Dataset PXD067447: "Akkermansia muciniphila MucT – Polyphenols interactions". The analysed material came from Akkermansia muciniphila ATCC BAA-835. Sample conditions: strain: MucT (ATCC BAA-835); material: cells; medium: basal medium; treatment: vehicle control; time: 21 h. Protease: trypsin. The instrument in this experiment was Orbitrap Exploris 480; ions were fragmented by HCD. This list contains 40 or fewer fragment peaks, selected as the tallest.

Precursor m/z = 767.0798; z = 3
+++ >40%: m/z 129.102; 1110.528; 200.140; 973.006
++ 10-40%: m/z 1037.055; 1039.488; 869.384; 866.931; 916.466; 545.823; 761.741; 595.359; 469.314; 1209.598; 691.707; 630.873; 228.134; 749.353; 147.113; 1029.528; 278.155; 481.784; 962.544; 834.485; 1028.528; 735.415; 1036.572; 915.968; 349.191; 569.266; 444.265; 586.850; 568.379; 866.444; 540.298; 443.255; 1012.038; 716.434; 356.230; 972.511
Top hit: NLKIVHEQKVAGLGNEGYAMK
Conf.: 0.99
Mods: none
Theoretical neutral mass: 2298.2154 Da
Precursor mass error: +0.9 ppm
Explained intensity: 64%
Bond coverage: 13 of 20
From protein: beta-N-acetylhexosaminidase (Amuc_1032, B2UQX3)
Position in protein: 40-60
Peak identities: 147.113 y1, 278.155 y2, 349.191 y3, 869.384 y8, 1039.488 y10, 1110.528 y11, 1209.598 y12, 915.968 y17^2, 972.511 y18^2, 228.134 b2, 356.230 b3, 469.314 b4, 568.379 b5, 834.485 b7, 962.544 b8, 545.823 b9^2, 595.359 b10^2, 630.873 b11^2, 129.102 y1-H2O, 586.850 b10-NH3^2, 200.140 a2, 916.466 y17^2 13C